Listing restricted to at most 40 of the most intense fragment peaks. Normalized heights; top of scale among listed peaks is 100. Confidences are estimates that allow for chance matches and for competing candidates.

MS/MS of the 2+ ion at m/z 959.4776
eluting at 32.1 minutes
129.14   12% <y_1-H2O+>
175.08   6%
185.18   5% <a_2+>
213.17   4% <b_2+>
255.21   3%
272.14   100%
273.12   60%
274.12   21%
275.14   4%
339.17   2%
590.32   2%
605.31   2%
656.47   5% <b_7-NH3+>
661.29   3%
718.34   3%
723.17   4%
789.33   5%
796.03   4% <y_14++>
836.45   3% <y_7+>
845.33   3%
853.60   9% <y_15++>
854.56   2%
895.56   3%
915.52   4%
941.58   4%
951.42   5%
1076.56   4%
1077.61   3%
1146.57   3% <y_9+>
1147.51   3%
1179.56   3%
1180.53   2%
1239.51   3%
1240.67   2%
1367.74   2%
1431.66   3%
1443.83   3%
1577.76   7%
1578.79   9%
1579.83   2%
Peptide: LVDSNGSVFYSRNGQFK 0.90
PTMs: none
Molecular formula: C85H128N24O27
Calculated monoisotopic mass: 1916.9381 Da
Error: +1.3 ppm
Backbone bonds with an ion: 4 of 16
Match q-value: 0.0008
Measured neutral mass: 1916.941 Da
Stretches of unproven order: L1-V2, S4-V8, F9-Y10, S11-K17

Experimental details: Enzymatic digestion was performed using trypsin. Instrument and fragmentation method: Orbitrap Fusion, HCD. Expect fragment mass errors of up to 0.5 m/z.